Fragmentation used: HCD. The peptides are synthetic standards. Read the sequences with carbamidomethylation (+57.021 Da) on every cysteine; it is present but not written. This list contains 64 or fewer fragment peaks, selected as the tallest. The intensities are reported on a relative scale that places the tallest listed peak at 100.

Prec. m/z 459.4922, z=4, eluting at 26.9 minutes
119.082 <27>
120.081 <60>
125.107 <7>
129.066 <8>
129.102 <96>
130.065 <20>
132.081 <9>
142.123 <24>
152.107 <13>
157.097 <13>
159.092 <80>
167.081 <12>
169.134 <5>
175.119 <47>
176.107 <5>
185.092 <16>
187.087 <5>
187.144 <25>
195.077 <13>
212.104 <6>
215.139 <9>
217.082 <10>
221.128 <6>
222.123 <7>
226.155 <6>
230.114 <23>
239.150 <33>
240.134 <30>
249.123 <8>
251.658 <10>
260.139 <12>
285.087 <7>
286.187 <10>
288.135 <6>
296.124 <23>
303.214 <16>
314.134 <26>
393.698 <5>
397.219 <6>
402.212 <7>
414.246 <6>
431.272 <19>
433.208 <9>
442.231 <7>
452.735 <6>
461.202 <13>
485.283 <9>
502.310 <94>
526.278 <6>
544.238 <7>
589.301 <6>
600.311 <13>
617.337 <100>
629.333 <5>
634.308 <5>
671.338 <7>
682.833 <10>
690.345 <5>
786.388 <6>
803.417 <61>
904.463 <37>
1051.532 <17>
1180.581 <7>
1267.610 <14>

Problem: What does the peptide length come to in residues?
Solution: 15 residues.

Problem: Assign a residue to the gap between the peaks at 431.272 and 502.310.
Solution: The spacing of 71.038 matches alanine (A), whose residue mass is 71.037.

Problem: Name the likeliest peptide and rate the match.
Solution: {"LTQKPSEFTWDAQKR": "confident"}

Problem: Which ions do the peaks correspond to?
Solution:
- immonium F, 120.081
- internal PS-CO, 157.097
- immonium W, 159.092
- internal PS-H2O, 167.081
- y1, 175.119
- internal PS, 185.092
- a2, 187.144
- internal TQ-H2O, 212.104
- b2, 215.139
- internal SE, 217.082
- internal FT-CO, 221.128
- internal KP, 226.155
- internal TQ, 230.114
- internal FT, 249.123
- y4^2, 251.658
- internal TW-CO, 260.139
- y2-NH3, 286.187
- internal TW, 288.135
- internal PSE-H2O, 296.124
- y2, 303.214
- internal PSE, 314.134
- y6-NH3^2, 393.698
- y6^2, 402.212
- y3-NH3, 414.246
- y3, 431.272
- internal KPSE, 442.231
- y7^2, 452.735
- internal PSEF, 461.202
- y4-NH3, 485.283
- y4, 502.310
- y5-NH3, 600.311
- y5, 617.337
- y10^2, 634.308
- y11^2, 682.833
- y6-NH3, 786.388
- y6, 803.417
- y7, 904.463
- y8, 1051.532
- y9, 1180.581
- y10, 1267.610

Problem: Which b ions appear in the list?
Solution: b2.

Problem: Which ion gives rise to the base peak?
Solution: The peak at m/z 617.337 comes from y5, that is, the last 5 residues (DAQKR), charge 1+.